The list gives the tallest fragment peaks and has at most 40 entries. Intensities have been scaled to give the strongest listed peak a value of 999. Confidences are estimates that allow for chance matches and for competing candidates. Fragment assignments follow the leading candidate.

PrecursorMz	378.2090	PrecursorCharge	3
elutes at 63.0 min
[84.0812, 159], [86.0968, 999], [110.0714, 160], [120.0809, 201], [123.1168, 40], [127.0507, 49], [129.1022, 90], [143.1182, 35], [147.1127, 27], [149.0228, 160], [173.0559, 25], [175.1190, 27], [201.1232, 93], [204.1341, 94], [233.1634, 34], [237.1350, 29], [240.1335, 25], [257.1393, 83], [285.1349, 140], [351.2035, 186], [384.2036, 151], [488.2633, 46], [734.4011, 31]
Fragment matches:
147.1127,y1 +K
204.1341,y2 +G
351.2035,y3 +F
488.2633,y4 +H
734.4011,y6 +FV
129.1022,y1-H2O
143.1182,a2
173.0559,int. GD
237.1350,int. VH
257.1393,int. HF-CO
285.1349,int. HF
384.2036,int. FVH
84.0812,imm K-NH3
86.0968,imm L/I
110.0714,imm H
120.0809,imm F
Ranked matches:
1. LGDLFVHFGK: almost certain, 99%
Modifications: none | Intensity explained: 85% | Bonds covered: 5 of 9 | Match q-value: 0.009 | Neutral mass: 1131.605 Da | Residues whose order the peaks leave open: L1-L4, F5-V6

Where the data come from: Species sampled: Hyphomicrobium sp. MC8b. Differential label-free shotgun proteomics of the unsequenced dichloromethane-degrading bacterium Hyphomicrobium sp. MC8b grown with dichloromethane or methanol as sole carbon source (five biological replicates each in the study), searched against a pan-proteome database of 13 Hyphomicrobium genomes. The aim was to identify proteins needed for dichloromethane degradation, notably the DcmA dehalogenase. Proteins were cut into peptides with trypsin. MS used: Q Exactive HF.